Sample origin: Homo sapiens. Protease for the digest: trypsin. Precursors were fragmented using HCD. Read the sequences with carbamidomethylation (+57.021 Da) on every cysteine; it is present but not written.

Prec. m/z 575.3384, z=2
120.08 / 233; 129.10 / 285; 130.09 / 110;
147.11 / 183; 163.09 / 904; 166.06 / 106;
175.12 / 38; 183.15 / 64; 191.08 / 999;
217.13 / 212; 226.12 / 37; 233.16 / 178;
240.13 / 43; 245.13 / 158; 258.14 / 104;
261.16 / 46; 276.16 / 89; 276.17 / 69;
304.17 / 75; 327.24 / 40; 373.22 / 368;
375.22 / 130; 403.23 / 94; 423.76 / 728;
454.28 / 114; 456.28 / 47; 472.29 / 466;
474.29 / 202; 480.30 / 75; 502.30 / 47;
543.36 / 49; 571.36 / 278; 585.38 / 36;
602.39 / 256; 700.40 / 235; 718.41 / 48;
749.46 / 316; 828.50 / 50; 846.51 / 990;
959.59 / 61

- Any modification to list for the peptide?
  Yes, it carries carbamylation on the N-terminus.

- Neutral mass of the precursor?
  From (m/z − 1.00728) × 2 we get 1148.662 Da.

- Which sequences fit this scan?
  {"[Carbamyl]-FLPFKVVEK": "99%"}

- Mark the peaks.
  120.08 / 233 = immonium F; 129.10 / 285 = y1-H2O; 130.09 / 110 = y1-NH3;
147.11 / 183 = y1; 163.09 / 904 = a1; 166.06 / 106 = unknown;
175.12 / 38 = unknown; 183.15 / 64 = unknown; 191.08 / 999 = b1;
217.13 / 212 = int. PF-CO; 226.12 / 37 = unknown; 233.16 / 178 = unknown;
240.13 / 43 = unknown; 245.13 / 158 = int. PF; 258.14 / 104 = y2-H2O;
261.16 / 46 = unknown; 276.16 / 89 = y2; 276.17 / 69 = a2;
304.17 / 75 = b2; 327.24 / 40 = int. KVV; 373.22 / 368 = a3;
375.22 / 130 = y3; 403.23 / 94 = unknown; 423.76 / 728 = y7^2;
454.28 / 114 = unknown; 456.28 / 47 = y4-H2O; 472.29 / 466 = int. PFKV;
474.29 / 202 = y4; 480.30 / 75 = y8^2; 502.30 / 47 = unknown;
543.36 / 49 = unknown; 571.36 / 278 = int. PFKVV; 585.38 / 36 = unknown;
602.39 / 256 = y5; 700.40 / 235 = int. PFKVVE; 718.41 / 48 = unknown;
749.46 / 316 = y6; 828.50 / 50 = y7-H2O; 846.51 / 990 = y7;
959.59 / 61 = y8

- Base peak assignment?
  At m/z 191.08 the ion is b1, which denotes the first residue (F), charge 1+.

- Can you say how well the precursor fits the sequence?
  The m/z should be 575.3370 in theory, so the error is +2.5 ppm.

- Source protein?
  Endoplasmic reticulum chaperone BiP (HSPA5, P11021), residues 114 to 122.

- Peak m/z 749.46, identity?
  For m/z 749.46, the assignment is y6: the last 6 residues (FKVVEK), charge 1+.